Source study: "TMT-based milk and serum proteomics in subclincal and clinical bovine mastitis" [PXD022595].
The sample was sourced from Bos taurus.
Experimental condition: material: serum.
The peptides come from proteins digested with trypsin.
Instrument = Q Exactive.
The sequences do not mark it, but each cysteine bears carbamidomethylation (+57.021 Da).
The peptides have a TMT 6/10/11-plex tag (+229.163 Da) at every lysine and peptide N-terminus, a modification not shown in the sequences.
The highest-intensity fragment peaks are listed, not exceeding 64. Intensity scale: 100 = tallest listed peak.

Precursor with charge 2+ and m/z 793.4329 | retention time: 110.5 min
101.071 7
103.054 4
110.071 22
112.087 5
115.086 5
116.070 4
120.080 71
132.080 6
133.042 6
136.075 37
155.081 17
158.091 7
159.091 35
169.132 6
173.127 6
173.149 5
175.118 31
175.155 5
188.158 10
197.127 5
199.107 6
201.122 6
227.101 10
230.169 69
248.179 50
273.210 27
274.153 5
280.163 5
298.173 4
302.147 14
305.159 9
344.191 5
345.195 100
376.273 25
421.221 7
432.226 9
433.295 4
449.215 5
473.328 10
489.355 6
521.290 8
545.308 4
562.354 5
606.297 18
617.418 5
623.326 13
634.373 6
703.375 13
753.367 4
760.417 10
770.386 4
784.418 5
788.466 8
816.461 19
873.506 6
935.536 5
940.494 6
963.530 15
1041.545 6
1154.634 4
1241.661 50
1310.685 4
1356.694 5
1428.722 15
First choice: N[Deamidated]SLTGLFPGFFR
Certainty: 0.99
Lower-ranked matches: none in contention
Calculated mass: 1584.8503 Da; Share of listed intensity explained: 58%; Bonds covered: 8 of 11; Protein: Leucine rich alpha-2-glycoprotein 1 (LRG1, A0AAA9TBW3); Location: 138-149; Residues the ladder does not order: P8-F11
Peak annotations:
101.071 7 ?
103.054 4 ?
110.071 22 ?
112.087 5 R-NH3 immonium
115.086 5 ?
116.070 4 ?
120.080 71 F immonium
132.080 6 ?
133.042 6 ?
136.075 37 ?
155.081 17 int PG
158.091 7 y1-NH3
159.091 35 ?
169.132 6 ?
173.127 6 int SL-CO
173.149 5 ?
175.118 31 y1
175.155 5 ?
188.158 10 ?
197.127 5 ?
199.107 6 ?
201.122 6 int SL
227.101 10 ?
230.169 69 intact tag
248.179 50 ?
273.210 27 ?
274.153 5 ?
280.163 5 ?
298.173 4 ?
302.147 14 int FPG
305.159 9 y2-NH3
344.191 5 ?
345.195 100 b1
376.273 25 ?
421.221 7 ?
432.226 9 b2
433.295 4 ?
449.215 5 int FPGF
473.328 10 ?
489.355 6 ?
521.290 8 ?
545.308 4 b3
562.354 5 ?
606.297 18 y5-NH3
617.418 5 ?
623.326 13 y5
634.373 6 ?
703.375 13 b5
753.367 4 y6-NH3
760.417 10 ?
770.386 4 y6
784.418 5 p-H2O++
788.466 8 a6
816.461 19 b6
873.506 6 ?
935.536 5 a7
940.494 6 y8
963.530 15 b7
1041.545 6 y9
1154.634 4 y10
1241.661 50 y11
1310.685 4 ?
1356.694 5 ?
1428.722 15 ?